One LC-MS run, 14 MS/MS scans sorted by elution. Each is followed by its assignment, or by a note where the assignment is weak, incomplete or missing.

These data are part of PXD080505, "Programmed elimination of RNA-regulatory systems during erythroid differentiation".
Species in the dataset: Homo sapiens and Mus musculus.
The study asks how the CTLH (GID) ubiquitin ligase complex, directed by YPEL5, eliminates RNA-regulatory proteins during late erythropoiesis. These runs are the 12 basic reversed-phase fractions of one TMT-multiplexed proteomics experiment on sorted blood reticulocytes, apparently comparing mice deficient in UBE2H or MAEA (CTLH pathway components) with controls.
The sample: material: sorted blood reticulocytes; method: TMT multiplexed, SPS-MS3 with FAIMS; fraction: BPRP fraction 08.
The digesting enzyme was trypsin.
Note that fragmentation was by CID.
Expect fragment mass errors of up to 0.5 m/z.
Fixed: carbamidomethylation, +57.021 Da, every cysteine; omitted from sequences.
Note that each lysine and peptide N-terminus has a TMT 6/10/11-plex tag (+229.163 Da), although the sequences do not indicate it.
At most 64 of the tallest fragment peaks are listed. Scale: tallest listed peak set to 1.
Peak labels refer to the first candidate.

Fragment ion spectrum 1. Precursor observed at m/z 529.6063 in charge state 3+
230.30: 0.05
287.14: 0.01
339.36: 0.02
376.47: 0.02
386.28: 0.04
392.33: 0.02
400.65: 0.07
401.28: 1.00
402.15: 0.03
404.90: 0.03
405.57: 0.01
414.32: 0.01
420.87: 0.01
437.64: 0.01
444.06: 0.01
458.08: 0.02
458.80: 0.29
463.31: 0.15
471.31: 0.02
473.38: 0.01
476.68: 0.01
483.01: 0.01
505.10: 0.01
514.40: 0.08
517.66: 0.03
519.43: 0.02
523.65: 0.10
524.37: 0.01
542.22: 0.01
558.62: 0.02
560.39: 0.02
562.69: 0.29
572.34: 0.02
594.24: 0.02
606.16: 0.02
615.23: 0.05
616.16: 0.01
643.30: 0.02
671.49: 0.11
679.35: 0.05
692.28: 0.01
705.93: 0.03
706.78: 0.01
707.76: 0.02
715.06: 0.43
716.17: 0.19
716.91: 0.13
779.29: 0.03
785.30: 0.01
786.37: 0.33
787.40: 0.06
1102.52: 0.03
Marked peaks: b6(2+) = 404.90 | y7(2+) = 458.80 | y2 = 463.31 | b3 = 471.31 | y3-H2O = 560.39 | b10(2+) = 562.69 | b5 = 671.49 | y6 = 779.29
Candidates, best first:
1) GLAAEDSGGDSK and a sodium ion in place of a proton (+21.982 Da), position not fixed by the fragments | 90%
Measured neutral mass: 1585.797 Da

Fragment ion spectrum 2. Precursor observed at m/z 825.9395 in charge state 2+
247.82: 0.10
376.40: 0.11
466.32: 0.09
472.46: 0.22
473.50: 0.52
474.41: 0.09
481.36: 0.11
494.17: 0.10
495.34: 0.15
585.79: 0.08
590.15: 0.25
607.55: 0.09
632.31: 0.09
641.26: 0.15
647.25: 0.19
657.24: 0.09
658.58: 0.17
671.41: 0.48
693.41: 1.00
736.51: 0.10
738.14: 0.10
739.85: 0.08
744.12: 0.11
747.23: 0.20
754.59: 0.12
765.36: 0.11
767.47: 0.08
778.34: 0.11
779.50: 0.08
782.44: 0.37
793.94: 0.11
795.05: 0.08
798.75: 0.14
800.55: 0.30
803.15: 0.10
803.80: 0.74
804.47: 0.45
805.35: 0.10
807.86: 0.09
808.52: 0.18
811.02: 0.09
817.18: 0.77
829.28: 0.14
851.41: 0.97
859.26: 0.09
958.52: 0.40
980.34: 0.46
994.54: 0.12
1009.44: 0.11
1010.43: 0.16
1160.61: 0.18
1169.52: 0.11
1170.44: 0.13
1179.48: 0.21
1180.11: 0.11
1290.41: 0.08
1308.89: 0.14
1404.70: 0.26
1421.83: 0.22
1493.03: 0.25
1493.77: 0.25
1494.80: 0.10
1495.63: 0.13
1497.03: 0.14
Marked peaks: y1 = 376.40 | b2 = 472.46 | y2 = 473.50 | y2 13C = 474.41 | b4 = 657.24 | y4 = 671.41 | y5 = 800.55 | prec-H2O(2+) = 817.18 | b6 = 851.41 | b7 = 980.34 | y7 = 994.54 | b9-H2O = 1160.61 | y9 = 1179.48 | y10-H2O = 1290.41
Candidates, best first:
1) LEGQGDEPTPK with a sodium ion in place of a proton (+21.982 Da) (unlocalised) | 90%
Measured neutral mass: 1649.864 Da

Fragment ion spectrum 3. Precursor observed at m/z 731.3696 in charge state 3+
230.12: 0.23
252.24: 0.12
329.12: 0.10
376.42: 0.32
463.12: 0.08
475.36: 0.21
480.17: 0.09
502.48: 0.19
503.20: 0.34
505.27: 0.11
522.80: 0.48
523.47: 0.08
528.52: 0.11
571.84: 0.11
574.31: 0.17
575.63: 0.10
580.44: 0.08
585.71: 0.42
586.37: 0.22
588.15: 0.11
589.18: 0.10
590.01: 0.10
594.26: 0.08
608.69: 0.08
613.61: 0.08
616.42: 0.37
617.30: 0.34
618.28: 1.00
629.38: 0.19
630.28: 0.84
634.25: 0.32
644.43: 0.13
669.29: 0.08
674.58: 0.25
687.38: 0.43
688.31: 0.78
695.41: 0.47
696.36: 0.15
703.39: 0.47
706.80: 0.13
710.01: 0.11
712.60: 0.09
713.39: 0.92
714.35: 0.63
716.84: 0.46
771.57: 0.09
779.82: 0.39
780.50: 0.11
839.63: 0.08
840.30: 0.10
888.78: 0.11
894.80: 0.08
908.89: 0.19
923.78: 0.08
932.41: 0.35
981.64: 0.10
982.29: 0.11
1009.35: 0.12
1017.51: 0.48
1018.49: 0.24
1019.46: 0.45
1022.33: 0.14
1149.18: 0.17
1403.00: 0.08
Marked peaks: b1 = 329.12 | y1 = 376.42 | y2 = 505.27 | y7(2+) = 522.80 | y8(2+) = 580.44 | b4 = 616.42 | b10(2+) = 618.28 | y3 = 634.25 | b13(2+) = 779.82 | y13(2+) = 839.63 | y5-H2O = 840.30 | y14(2+) = 888.78 | b15(2+) = 908.89 | b7 or y15(2+) = 932.41
Candidates, best first:
1) VSVTTNTTDSVSDEEK plus a sodium ion in place of a proton (+21.982 Da), site not determined | 90%
Measured neutral mass: 2191.087 Da

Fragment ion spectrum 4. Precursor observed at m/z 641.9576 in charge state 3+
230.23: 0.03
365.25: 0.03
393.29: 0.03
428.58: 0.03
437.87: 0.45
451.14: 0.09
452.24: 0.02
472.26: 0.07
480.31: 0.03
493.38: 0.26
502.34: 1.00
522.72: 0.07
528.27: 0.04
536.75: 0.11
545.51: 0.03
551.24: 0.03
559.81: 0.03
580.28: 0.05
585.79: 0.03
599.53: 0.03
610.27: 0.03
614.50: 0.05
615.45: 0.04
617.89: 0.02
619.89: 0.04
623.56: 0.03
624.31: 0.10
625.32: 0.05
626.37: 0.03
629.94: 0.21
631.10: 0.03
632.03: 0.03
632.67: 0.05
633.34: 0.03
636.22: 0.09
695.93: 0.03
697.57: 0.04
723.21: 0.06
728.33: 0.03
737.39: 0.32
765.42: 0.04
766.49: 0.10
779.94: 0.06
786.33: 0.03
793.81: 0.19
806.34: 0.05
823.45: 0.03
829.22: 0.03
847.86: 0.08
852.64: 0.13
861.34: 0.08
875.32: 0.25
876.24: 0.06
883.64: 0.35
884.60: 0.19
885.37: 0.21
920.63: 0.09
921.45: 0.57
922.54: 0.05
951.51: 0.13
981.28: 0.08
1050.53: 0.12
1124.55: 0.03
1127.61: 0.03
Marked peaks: a1 = 365.25 | b1 = 393.29 | y3 = 451.14 | b2 = 480.31 | y8-H2O(2+) = 493.38 | y8(2+) = 502.34 | b6(2+) = 536.75 | y9(2+) = 559.81 | prec-H2O(3+) = 636.22 | b10(2+) = 737.39 | y6 = 765.42 | y12(2+) = 766.49 | b11(2+) = 793.81 | b4 = 806.34 | y7 = 852.64 | b12(2+) = 875.32 | b5 = 921.45 | b5 13C = 922.54
Candidates, best first:
1) YSYYDESQGEIYR plus a sodium ion in place of a proton (+21.982 Da), site not determined | 90%
Measured neutral mass: 1922.851 Da

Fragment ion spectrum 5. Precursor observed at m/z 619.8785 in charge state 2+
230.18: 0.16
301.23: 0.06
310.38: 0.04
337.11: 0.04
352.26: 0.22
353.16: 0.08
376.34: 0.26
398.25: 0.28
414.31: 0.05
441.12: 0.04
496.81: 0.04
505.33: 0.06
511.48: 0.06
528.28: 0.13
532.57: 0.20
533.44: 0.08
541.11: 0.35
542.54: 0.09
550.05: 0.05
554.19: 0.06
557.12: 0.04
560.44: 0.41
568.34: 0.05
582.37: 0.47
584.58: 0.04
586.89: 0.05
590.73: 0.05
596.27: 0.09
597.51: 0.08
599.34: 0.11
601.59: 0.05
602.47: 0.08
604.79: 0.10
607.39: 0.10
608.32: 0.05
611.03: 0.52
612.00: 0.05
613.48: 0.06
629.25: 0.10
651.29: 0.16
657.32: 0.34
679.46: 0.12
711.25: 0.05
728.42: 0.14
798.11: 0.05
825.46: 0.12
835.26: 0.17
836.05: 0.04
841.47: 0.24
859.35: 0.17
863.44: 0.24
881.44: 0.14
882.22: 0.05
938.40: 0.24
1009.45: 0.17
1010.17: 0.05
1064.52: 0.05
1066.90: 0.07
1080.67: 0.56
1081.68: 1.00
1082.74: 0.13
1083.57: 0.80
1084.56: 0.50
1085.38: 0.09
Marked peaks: b1 = 301.23 | y1 = 376.34 | b2 = 414.31 | b3 = 528.28 | y3 = 560.44 | prec-H2O(2+) = 611.03 | a4 = 651.29 | b4 = 679.46 | y4 = 711.25 | y5 = 825.46 | b6 = 863.44 | y6 = 938.40
Candidates, best first:
1) ALNEALK + a sodium ion in place of a proton (+21.982 Da) (site open) | 90%
Measured neutral mass: 1237.742 Da

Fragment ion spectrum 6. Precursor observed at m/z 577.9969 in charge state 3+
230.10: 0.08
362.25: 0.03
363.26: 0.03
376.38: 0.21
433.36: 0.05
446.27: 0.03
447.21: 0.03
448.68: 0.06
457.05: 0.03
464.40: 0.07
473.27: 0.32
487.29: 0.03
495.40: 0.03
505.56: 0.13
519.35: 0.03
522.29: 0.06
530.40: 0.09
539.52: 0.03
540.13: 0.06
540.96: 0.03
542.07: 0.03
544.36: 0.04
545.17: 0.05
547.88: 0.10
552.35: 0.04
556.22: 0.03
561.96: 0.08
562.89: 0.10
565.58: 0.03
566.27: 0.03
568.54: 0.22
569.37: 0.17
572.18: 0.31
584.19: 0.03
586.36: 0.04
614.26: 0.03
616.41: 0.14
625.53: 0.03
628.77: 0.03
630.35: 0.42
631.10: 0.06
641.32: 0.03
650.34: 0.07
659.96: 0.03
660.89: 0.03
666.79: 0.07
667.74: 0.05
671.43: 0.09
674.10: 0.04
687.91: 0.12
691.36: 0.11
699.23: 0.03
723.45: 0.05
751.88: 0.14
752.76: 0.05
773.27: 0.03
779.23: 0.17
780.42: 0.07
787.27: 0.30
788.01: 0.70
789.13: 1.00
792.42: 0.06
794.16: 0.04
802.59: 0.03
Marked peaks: y1 = 376.38 | y2 = 473.27 | b3 = 487.29 | y7(2+) = 505.56 | prec-H2O(3+) = 572.18 | b4 = 586.36 | b10(2+) = 630.35
Candidates, best first:
1) GISVHISNAEPK, carrying a sodium ion in place of a proton (+21.982 Da) at an undetermined site | 90%
Measured neutral mass: 1730.969 Da

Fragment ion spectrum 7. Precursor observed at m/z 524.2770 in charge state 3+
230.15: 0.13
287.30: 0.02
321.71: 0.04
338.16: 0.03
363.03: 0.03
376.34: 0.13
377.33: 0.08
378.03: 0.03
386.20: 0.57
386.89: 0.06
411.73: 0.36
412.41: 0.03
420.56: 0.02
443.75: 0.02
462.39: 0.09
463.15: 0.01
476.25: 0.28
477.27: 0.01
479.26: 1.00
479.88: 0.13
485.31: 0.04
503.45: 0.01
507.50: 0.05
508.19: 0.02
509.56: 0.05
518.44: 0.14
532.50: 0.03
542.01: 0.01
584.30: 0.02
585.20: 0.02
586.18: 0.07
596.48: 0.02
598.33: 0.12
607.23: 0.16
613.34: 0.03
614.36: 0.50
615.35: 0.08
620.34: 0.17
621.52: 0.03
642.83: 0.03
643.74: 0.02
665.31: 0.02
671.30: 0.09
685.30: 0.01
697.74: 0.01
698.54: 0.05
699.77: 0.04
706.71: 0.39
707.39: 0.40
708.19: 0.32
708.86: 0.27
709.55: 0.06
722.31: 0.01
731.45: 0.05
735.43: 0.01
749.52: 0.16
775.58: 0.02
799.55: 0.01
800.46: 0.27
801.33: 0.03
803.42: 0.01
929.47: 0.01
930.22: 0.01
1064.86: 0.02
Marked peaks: b1 = 287.30 | y1 = 376.34 | y4(2+) = 386.20 | b7(2+) = 476.25 | y6(2+) = 479.26 | b3 = 485.31 | y2 = 507.50 | prec-H2O(3+) = 518.44 | b4-H2O = 596.48 | b9(2+) = 598.33 | b4 = 614.36 | b4 13C = 615.35 | y3 = 620.34 | y3 13C = 621.52 | y9(2+) = 642.83 | b6 = 800.46 | b6 13C = 801.33
Candidates, best first:
1) GPTEADELMK with a sodium ion in place of a proton (+21.982 Da) (unlocalised) | 90%
Measured neutral mass: 1569.809 Da

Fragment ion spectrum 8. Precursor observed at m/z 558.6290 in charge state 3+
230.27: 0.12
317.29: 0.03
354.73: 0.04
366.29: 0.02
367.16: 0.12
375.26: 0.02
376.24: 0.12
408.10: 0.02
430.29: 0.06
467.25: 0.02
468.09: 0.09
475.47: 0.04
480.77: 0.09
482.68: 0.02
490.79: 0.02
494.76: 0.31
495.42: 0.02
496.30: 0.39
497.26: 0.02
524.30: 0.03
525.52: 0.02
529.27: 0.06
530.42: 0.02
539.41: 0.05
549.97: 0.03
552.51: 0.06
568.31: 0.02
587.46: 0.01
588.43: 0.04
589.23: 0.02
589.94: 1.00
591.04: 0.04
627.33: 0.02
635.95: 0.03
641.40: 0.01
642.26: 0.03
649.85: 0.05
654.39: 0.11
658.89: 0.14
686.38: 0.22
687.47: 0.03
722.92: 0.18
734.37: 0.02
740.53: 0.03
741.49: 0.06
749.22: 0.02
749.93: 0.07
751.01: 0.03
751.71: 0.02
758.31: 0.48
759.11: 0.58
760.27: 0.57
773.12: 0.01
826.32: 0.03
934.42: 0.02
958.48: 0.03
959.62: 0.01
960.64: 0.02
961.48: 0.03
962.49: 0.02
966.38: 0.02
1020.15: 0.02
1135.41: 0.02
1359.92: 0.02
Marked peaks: no assignments
Candidates, best first: not identified
Measured neutral mass: 1672.865 Da

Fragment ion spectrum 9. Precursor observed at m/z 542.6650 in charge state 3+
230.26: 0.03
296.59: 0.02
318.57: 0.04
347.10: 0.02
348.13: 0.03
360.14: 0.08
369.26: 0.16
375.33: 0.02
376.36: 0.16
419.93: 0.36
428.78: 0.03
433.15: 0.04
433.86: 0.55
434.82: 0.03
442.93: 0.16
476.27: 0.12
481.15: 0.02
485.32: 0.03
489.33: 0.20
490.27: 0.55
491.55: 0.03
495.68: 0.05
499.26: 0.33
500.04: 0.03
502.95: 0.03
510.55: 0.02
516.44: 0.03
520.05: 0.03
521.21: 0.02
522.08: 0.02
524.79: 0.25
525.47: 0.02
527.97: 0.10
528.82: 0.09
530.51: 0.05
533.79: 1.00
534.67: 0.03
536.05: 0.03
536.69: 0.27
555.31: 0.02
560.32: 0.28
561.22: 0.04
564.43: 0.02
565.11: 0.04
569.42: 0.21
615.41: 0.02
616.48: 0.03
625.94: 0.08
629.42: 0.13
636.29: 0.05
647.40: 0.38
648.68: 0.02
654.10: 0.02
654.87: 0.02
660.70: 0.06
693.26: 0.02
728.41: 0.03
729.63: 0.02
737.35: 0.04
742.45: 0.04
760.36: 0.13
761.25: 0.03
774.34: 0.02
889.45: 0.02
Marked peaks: b5(2+) = 360.14 | y1 = 376.36 | b6(2+) = 433.86 | y10(3+) = 442.93 | y2 = 489.33 | b7(2+) = 490.27 | b3 = 499.26 | b8-H2O(2+) = 524.79 | b8(2+) = 533.79 | prec-H2O(3+) = 536.69 | y3 = 560.32 | y3 13C = 561.22 | y8(2+) = 564.43 | b9(2+) = 569.42 | b10(2+) = 625.94 | y4-H2O = 629.42 | b4 = 636.29 | y4 = 647.40 | y5-H2O = 742.45 | y5 = 760.36 | y5 13C = 761.25
Candidates, best first:
1) APTHT[-18.0106]FLSALK | 70%
Measured neutral mass: 1624.973 Da

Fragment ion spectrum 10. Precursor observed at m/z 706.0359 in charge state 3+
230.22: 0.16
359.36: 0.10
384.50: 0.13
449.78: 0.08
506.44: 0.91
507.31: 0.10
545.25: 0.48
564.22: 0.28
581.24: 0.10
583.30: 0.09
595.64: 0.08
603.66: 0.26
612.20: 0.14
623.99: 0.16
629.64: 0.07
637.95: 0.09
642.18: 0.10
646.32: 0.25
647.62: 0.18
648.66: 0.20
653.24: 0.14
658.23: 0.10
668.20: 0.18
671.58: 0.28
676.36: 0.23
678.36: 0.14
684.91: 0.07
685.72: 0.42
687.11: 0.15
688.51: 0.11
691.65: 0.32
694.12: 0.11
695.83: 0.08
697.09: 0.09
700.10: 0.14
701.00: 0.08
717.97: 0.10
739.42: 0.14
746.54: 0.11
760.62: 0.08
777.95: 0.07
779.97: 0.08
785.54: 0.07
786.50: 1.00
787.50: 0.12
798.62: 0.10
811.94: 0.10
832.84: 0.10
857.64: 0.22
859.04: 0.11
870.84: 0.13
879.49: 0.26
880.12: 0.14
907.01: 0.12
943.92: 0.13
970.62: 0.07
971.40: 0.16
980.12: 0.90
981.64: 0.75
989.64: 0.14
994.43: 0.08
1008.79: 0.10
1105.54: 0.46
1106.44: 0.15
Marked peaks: b1 or y1-NH3 = 359.36 | b3 = 545.25 | b8(2+) or y8(2+) = 564.22 | y4 = 647.62 | b10(2+) = 685.72 | prec-H2O(3+) = 700.10 | y5 = 746.54 | y12(2+) = 786.50 | y14(2+) = 879.49 | y7 = 989.64
Candidates, best first:
1) EADFQAVDNEVGLTK and a sodium ion in place of a proton (+21.982 Da), position not fixed by the fragments | 90%
Measured neutral mass: 2115.086 Da

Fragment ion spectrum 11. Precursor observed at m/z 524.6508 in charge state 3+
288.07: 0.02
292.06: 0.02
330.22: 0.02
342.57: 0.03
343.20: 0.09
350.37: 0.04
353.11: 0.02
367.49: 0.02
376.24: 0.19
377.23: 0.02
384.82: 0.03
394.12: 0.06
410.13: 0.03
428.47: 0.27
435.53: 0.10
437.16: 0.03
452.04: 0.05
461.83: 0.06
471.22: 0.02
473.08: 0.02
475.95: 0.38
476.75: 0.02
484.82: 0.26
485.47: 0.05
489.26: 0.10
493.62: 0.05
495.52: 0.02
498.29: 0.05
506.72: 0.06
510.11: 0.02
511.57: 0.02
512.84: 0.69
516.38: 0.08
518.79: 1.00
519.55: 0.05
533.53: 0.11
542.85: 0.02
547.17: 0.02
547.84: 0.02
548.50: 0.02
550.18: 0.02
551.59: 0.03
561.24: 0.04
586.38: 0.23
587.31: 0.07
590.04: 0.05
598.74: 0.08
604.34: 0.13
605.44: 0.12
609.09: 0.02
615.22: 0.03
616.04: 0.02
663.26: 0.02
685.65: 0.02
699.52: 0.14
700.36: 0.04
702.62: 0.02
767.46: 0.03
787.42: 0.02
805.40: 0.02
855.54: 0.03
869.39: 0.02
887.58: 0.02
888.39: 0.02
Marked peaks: a1 = 330.22 | y1 = 376.24 | y1 13C = 377.23 | y6-H2O(2+) = 428.47 | b6(2+) = 435.53 | b7-H2O(2+) = 475.95 | b7(2+) or y7-H2O(2+) = 484.82 | y2 = 489.26 | prec-H2O(3+) = 518.79 | b8-H2O(2+) = 533.53 | b3 or y3-H2O = 586.38 | y3 = 604.34 | b4 = 699.52 | b4 13C = 700.36 | b6 = 869.39
Candidates, best first:
1) QIDLS[-18.0106]TVDLK | 55%
2) QIDLST[-18.0106]VDLK | 30%
Same sequence; the site is what is uncertain.
Measured neutral mass: 1570.931 Da

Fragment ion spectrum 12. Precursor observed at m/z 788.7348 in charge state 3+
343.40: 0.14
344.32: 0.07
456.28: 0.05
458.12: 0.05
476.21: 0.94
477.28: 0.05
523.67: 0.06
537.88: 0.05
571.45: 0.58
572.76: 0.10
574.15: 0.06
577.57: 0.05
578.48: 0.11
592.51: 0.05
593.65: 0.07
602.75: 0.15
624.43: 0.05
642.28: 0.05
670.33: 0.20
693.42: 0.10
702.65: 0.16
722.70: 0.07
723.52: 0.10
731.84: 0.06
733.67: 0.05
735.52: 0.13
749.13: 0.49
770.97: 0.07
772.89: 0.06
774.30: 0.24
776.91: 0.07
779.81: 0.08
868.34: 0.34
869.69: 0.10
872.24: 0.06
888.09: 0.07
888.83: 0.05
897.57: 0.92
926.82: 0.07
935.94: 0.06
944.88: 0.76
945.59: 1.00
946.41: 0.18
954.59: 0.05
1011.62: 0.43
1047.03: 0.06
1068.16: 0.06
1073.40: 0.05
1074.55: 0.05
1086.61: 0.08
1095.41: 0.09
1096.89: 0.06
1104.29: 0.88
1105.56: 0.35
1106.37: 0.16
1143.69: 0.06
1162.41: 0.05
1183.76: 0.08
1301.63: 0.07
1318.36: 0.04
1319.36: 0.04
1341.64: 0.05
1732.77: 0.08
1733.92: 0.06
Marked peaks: b2 = 456.28 | y4-H2O = 458.12 | y4 = 476.21 | y4 13C = 477.28 | b3 = 571.45 | y5-NH3 = 574.15 | y11(2+) = 602.75 | b4 = 670.33 | b11(2+) = 749.13 | y8 = 868.34 | y16(2+) = 897.57 | b15-H2O(2+) = 935.94 | b15(2+) = 944.88 | y18(2+) = 1011.62 | b18-H2O(2+) = 1086.61 | b18(2+) = 1095.41 | b8-H2O = 1143.69
Candidates, best first:
1) IIDVIYTNPSEGYGDSLTR, carrying a sodium ion in place of a proton (+21.982 Da) at an undetermined site | 90%
Measured neutral mass: 2363.183 Da

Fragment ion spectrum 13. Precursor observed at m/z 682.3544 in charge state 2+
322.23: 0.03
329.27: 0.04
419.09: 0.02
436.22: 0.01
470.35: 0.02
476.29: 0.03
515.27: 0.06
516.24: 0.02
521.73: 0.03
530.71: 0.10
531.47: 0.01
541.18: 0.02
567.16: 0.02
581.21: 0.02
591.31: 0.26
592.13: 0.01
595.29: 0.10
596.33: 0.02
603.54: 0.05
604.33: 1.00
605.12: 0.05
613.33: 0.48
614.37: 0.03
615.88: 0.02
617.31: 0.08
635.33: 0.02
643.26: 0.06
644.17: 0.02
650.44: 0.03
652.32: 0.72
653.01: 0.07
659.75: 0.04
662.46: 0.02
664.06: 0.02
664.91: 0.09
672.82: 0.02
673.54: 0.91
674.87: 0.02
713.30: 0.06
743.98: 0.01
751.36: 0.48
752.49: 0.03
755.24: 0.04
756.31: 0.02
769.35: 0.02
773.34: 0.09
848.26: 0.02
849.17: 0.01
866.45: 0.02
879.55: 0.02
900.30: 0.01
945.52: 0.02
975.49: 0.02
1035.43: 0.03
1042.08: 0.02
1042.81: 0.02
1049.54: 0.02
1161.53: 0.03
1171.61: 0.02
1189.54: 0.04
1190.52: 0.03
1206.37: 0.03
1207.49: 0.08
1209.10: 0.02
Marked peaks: y2 = 322.23 | b1 = 329.27 | b2 = 476.29 | b3-H2O = 595.29 | b3-H2O 13C = 596.33 | b3 = 613.33 | b3 13C = 614.37 | prec-H2O(2+) = 673.54 | y6 = 751.36 | y6 13C = 752.49 | y8 = 1035.43 | b8 = 1189.54 | b8 13C = 1190.52
Candidates, best first:
1) VFDAIMNFR plus a sodium ion in place of a proton (+21.982 Da), site not determined | 90%
Measured neutral mass: 1362.694 Da

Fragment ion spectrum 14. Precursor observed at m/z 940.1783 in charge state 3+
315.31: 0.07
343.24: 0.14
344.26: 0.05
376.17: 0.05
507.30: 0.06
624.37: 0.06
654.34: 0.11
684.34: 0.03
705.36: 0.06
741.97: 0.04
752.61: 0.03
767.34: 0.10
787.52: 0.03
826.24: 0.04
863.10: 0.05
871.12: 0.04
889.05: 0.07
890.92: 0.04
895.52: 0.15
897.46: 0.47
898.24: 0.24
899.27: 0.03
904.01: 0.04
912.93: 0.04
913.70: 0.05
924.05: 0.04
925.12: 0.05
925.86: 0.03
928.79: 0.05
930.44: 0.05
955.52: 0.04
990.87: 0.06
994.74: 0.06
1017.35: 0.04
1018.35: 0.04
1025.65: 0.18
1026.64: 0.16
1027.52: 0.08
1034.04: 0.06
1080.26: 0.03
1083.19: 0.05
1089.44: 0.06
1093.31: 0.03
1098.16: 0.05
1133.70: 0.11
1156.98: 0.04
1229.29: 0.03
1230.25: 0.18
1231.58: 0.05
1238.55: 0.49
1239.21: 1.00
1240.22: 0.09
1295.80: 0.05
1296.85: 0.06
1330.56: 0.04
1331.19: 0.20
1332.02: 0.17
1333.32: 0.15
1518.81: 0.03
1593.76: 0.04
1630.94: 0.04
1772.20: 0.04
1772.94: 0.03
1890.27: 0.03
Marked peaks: no assignments
Candidates, best first: unassigned
Measured neutral mass: 2817.513 Da